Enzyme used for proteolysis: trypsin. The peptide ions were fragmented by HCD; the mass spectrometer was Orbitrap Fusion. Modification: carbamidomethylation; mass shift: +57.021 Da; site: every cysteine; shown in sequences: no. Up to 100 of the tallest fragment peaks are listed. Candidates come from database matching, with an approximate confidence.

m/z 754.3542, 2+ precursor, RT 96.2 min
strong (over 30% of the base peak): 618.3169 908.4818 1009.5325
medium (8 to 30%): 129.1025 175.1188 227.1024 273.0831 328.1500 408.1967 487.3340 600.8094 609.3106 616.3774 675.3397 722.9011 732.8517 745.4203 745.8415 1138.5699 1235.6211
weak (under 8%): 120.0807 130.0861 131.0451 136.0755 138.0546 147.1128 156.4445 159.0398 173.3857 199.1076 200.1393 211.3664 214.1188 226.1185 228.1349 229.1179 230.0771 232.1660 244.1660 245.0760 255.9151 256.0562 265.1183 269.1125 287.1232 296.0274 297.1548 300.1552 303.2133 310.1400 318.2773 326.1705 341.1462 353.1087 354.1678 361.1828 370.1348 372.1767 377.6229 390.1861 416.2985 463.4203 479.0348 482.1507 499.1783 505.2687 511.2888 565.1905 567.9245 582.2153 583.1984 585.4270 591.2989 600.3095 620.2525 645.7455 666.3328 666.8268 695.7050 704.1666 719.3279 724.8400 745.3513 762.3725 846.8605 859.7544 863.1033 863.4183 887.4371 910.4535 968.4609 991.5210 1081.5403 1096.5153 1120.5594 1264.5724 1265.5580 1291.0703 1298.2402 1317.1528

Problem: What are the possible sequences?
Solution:
1. [Carbamyl]-DNPETYEEALKR | 85%

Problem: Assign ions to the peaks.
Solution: 175.1188: y1, 303.2133: y2, 416.2985: y3, 487.3340: y4, 616.3774: y5, 745.4203: y6, 908.4818: y7, 1009.5325: y8, 505.2687: y8++, 1138.5699: y9, 1235.6211: y10, 618.3169: y10++, 675.3397: y11++, 159.0398: b1, 273.0831: b2, 370.1348: b3, 499.1783: b4, 991.5210: y8-H2O, 1120.5594: y9-H2O, 609.3106: y10-H2O++, 666.3328: y11-H2O++, 666.8268: y11-NH3++, 256.0562: b2-NH3, 353.1087: b3-NH3, 482.1507: b4-NH3, 582.2153: b5-H2O, 583.1984: b5-NH3, 131.0451: a1, 745.3513: parent-H2O++, 745.8415: parent-NH3++, 199.1076: internal PE-CO, 227.1024: internal PE, 265.1183: internal TY, 310.1400: internal PET-H2O, 328.1500: internal PET, 341.1462: internal NPE, 620.2525: internal PETYE, 136.0755: immonium Y

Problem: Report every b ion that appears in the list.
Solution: b1, b2, b3 and b4.

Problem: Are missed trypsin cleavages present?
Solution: Yes: after K11 (1 in all).

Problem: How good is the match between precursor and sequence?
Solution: m/z (calc) = 754.3548; error = -0.8 ppm.